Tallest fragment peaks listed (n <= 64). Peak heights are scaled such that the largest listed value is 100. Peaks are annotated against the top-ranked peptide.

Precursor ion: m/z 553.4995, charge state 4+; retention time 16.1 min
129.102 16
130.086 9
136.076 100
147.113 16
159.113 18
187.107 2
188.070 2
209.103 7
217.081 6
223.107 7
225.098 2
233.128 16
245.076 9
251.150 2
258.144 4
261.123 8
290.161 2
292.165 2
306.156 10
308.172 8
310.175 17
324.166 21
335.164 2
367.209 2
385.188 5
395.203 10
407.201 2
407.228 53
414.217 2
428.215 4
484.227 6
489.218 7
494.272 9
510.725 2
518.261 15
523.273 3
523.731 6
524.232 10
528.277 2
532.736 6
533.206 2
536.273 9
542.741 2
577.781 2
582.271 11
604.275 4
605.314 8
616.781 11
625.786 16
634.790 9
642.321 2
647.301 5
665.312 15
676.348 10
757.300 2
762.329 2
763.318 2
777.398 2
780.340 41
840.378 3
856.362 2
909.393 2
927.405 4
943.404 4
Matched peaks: 147.113 [y1] | 310.175 [y2] | 407.228 [y3] | 536.273 [y4] | 665.312 [y5] | 780.340 [y6] | 943.404 [y7] | 187.107 [b2] | 324.166 [b3] | 395.203 [b4] | 494.272 [b5] | 428.215 [b8 2+] | 634.790 [b13 2+] | 129.102 [y1-H2O] | 130.086 [y1-NH3] | 292.165 [y2-H2O] | 518.261 [y4-H2O] | 647.301 [y5-H2O] | 762.329 [y6-H2O] | 763.318 [y6-NH3] | 306.156 [b3-H2O] | 582.271 [b12-H2O 2+] | 625.786 [b13-H2O 2+] | 159.113 [a2] | 367.209 [a4] | 209.103 [int. HA] | 217.081 [int. DE-CO] | 225.098 [int. HS] | 233.128 [int. PY-CO] | 245.076 [int. DE] | 261.123 [int. PY] | 308.172 [int. VHA] | 136.076 [imm. Y]
Peptide: SVHAVHSHAD[Dehydrated]GTSYDEEPYK
Posterior probability: 65%
Next best: SVHAVHSHADGT[Dehydrated]SYDEEPYK, probability 10%; SVHAVHSHADGTS[Dehydrated]YDEEPYK, probability 10%; another sequence or form, probability 15%
These differ only in where the modification sits.
Protein: Dolichyl-diphosphooligosaccharide--protein glycosyltransferase subunit WBP1 (WBP1, P33767) | Protein's organism: Saccharomyces cerevisiae | Neutral mass: 2209.969 Da

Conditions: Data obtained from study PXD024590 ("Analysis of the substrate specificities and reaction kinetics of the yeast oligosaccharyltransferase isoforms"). The analysed material came from Saccharomyces cerevisiae. Recorded for this sample: strain: BY4742 derivative; material: purified oligosaccharyltransferase complex; genotype: OST3 complex only (ost6 deletion, OST3 overexpression, OST4-1D4 tag); extract: tryptic peptides, EndoH deglycosylated. The protease used was trypsin. Spectra from Q Exactive, fragmentation method HCD.